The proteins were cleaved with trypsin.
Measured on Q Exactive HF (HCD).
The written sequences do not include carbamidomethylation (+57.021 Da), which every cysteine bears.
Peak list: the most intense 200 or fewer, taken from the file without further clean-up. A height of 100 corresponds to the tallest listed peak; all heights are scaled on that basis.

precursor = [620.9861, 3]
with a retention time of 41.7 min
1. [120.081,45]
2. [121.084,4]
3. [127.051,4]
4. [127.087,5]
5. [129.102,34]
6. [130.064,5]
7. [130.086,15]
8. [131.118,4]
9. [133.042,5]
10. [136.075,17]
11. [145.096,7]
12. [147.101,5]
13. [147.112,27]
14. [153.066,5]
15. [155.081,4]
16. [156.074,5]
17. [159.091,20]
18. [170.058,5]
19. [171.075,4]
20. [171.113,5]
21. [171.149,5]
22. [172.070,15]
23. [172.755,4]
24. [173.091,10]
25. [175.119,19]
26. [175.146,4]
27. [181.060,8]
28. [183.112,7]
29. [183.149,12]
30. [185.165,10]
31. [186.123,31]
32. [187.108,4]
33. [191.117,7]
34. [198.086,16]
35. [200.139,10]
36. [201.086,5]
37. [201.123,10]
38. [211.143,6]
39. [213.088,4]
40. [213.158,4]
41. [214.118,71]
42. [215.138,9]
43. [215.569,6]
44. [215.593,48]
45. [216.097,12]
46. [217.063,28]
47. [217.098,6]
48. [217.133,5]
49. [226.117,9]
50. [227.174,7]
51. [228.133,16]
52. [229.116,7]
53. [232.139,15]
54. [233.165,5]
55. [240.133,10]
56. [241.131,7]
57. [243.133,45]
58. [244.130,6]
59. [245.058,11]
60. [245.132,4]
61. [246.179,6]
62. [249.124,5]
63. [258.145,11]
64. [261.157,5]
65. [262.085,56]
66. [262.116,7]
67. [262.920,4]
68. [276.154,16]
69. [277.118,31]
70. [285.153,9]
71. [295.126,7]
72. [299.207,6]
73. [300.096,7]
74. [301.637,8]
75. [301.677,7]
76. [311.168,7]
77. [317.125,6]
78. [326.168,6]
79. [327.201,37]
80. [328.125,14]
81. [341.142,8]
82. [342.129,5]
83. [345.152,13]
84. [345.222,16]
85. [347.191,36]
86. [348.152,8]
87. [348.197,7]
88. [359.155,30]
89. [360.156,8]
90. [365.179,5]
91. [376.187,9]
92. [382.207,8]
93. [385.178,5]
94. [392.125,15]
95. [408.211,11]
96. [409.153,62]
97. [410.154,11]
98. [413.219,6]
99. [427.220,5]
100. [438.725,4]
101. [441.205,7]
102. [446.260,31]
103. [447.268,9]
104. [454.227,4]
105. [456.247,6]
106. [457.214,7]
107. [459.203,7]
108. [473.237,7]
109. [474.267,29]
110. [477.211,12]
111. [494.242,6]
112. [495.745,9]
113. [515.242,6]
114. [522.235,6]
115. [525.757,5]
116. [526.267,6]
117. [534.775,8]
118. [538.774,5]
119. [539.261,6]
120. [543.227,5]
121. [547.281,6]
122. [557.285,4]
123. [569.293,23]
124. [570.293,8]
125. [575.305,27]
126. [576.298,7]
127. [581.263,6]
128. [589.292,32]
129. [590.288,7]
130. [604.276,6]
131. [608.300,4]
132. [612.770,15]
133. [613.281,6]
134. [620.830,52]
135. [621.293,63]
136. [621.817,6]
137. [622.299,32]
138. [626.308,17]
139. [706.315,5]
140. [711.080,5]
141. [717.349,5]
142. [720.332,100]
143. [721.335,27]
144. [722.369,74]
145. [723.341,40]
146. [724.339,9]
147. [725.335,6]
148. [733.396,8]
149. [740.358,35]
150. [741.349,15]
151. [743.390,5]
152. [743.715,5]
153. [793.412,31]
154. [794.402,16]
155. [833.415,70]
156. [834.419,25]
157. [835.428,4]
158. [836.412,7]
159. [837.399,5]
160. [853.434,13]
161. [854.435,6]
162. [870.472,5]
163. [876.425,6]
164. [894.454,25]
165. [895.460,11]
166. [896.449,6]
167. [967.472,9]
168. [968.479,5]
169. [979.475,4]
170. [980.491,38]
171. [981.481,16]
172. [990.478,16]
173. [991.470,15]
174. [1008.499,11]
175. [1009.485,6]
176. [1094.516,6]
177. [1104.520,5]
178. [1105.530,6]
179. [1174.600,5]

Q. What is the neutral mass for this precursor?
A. 1859.936 Da [(m/z − 1.00728) × 3].

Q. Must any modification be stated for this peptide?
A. No.

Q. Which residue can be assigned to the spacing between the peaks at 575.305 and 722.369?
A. The match is phenylalanine (F): gap 147.064, residue mass 147.068.

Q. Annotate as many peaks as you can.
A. 147.11 -> y1 | 276.15 -> y2 | 347.19 -> y3 | 446.26 -> y4 | 575.31 -> y5 | 722.37 -> y6 | 793.41 -> y7 | 894.45 -> y8 | 1008.50 -> y9 | 244.13 -> b2 | 359.16 -> b3 | 569.29 -> b5 | 285.15 -> b5++ | 626.31 -> b6 | 740.36 -> b7 | 853.43 -> b8 | 427.22 -> b8++ | 967.47 -> b9 | 534.78 -> b10++ | 129.10 -> y1-H2O | 130.09 -> y1-NH3 | 258.15 -> y2-H2O | 557.29 -> y5-H2O | 438.73 -> y8-H2O++ | 990.48 -> y9-H2O | 495.75 -> y9-H2O++ | 743.39 -> y14-NH3++ | 226.12 -> b2-H2O | 341.14 -> b3-H2O | 342.13 -> b3-NH3 | 171.08 -> b3-H2O++ | 608.30 -> b6-H2O | 723.34 -> b7-NH3 | 836.41 -> b8-NH3 | 525.76 -> b10-H2O++ | 326.17 -> int. DPI | 348.15 -> int. AFE | 376.19 -> int. FEV | 382.21 -> int. PIGN | 120.08 -> F immonium | 121.08 -> F immonium isotope | 348.20 -> y3 isotope | 360.16 -> b3 isotope | 570.29 -> b5 isotope | 724.34 -> b7-NH3 isotope | 854.44 -> b8 isotope | 895.46 -> y8 isotope | 968.48 -> b9 isotope

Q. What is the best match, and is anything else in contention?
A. KDDPIGNLNTAFEVAEK, firm

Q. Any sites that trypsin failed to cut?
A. Missed cleavage count: 1; located after K1.